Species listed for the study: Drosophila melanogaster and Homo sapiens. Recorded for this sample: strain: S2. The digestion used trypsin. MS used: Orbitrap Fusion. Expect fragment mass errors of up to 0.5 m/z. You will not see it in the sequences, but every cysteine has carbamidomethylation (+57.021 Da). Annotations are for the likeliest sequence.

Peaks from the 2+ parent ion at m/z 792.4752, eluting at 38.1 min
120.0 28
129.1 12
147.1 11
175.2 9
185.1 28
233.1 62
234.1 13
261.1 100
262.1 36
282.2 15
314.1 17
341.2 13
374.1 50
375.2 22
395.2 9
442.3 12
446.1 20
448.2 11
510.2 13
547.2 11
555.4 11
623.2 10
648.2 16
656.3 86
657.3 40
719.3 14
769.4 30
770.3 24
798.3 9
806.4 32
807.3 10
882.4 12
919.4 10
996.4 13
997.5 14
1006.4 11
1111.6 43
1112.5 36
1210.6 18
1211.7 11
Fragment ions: y1 = 147.1; y4 = 446.1; y6 = 656.3; y7 = 769.4; y8 = 882.4; y9 = 996.4; y10 = 1111.6; y11 = 1210.6; b2 = 261.1; b3 = 374.1; y10-H2O 2+ = 547.2; b7-NH3 = 798.3; a2 = 233.1; a9 = 997.5; immonium F = 120.0; y6 iso1 = 657.3; y10 iso1 = 1112.5; y11 iso1 = 1211.7
Peptide: IFLVDNLLPIAIDK (confident, 99%)
Mods: none
Formula: C76H126N16O20
Matched intensity: 63%
Precursor neutral mass: 1582.936 Da